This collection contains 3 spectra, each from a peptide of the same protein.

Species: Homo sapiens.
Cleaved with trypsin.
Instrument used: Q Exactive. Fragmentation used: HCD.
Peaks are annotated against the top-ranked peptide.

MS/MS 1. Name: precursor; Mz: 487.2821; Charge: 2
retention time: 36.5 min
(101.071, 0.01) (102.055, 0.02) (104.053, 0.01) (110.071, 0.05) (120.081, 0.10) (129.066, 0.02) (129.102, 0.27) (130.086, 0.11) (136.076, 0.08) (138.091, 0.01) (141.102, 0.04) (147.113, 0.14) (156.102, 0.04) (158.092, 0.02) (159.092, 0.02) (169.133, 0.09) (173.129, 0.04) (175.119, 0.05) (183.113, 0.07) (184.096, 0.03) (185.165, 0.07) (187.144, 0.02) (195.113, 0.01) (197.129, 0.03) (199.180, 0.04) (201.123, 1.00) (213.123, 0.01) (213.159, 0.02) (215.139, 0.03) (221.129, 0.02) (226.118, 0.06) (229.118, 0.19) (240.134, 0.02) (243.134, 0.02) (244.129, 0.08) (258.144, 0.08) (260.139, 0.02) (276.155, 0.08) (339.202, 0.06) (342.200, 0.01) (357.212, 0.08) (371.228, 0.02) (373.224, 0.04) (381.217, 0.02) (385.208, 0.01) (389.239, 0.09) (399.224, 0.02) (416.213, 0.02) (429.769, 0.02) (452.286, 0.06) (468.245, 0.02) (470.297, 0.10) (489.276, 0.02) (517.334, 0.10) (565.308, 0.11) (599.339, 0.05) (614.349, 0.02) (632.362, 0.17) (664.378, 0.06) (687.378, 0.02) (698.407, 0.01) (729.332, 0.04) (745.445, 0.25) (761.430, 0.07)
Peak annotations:
102.055	Imm-E
129.102	y1-H2O
130.086	y1-NH3
147.113	y1
201.123	a2
215.139	internal-LE-CO
229.118	b2
243.134	internal-LE
244.129	internal-DK
258.144	y2-H2O
276.155	y2
342.200	b3
357.212	internal-LDK
371.228	y3-H2O
373.224	y6(2+)
389.239	y3
429.769	y7(2+)
470.297	internal-LLDK
517.334	y4
614.349	y5-H2O
632.362	y5
698.407	b6
745.445	y6
First choice: DLLDKLEK, almost certain, 99%

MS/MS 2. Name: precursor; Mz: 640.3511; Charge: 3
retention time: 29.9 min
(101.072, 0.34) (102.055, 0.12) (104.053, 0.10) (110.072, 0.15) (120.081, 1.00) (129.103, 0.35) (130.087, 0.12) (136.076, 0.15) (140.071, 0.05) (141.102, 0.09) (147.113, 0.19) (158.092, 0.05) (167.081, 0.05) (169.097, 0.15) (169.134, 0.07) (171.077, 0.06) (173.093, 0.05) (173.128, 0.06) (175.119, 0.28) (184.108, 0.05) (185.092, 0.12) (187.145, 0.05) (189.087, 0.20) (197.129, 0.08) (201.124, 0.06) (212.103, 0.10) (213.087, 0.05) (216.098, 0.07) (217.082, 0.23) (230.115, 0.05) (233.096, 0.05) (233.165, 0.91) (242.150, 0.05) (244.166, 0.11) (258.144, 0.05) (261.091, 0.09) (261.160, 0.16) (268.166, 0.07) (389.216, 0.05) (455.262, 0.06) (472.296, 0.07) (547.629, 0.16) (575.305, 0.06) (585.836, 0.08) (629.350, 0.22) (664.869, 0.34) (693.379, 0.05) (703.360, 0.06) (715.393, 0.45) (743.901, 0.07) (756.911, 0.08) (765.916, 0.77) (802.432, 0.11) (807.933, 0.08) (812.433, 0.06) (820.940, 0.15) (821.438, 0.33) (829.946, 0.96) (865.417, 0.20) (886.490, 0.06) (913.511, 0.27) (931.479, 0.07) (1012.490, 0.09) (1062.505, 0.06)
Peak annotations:
101.072	Imm-Q
120.081	Imm-F
141.102	internal-AP-CO
158.092	y1-NH3
167.081	internal-PS-H2O
169.097	internal-AP
171.077	internal-ST-H2O
173.093	internal-TA
173.128	internal-TV-CO
175.119	y1
185.092	internal-PS
189.087	internal-ST
201.124	internal-TV
212.103	internal-QT-H2O
230.115	internal-QT
233.165	a2
242.150	internal-IQ
258.144	internal-VSA
261.160	b2
389.216	b3
455.262	y4-NH3
585.836	y11(2+)
629.350	y12(2+)
664.869	y13(2+)
715.393	y14(2+)
756.911	y15-H2O(2+)
765.916	y15(2+)
820.940	y16-H2O(2+)
821.438	y16-NH3(2+)
829.946	y16(2+)
886.490	y17(2+)
913.511	y9
First choice: FIQTTASTRPSVSAPTVR, almost certain, 99%

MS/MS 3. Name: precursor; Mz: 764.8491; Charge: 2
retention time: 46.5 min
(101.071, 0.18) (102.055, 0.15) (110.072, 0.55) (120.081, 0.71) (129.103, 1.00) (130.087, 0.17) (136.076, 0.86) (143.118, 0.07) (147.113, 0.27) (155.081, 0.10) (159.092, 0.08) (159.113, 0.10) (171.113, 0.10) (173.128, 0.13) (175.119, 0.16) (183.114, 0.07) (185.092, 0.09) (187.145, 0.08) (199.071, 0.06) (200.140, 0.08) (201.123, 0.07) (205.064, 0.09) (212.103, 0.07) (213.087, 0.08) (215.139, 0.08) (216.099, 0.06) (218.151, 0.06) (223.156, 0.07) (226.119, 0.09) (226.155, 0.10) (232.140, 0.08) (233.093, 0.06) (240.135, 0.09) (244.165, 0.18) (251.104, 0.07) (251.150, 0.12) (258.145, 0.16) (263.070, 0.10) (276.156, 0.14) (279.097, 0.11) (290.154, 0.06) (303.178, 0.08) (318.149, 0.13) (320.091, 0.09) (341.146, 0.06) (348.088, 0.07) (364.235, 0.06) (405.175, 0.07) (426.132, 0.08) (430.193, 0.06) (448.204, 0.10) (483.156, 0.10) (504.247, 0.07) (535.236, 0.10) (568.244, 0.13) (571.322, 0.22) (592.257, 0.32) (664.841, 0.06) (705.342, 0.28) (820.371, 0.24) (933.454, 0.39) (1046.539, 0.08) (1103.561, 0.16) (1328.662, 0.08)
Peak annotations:
102.055	Imm-E
129.103	y1-H2O
130.087	y1-NH3
136.076	Imm-Y
147.113	y1
251.104	a2
258.145	y2-H2O
276.156	y2
279.097	b2
318.149	internal-M[Oxidation]GI
320.091	internal-DM[Oxidation]G
426.132	b3
430.193	y4-H2O
448.204	y4
483.156	b4
535.236	y5
592.257	y6
705.342	y7
820.371	y8
933.454	y9
1046.539	y10
1103.561	y11
First choice: YDM[Oxidation]GILDLGSGDEK, almost certain, 99%

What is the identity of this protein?
Protein strawberry notch homolog 1 (SBNO1, A3KN83).

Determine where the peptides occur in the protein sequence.
FIQTTASTRPSVSAPTVR (123-140), DLLDKLEK (857-864), YDMGILDLGSGDEK (1142-1155).

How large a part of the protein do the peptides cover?
The protein has 1393 residues and they cover 40 of them (3%).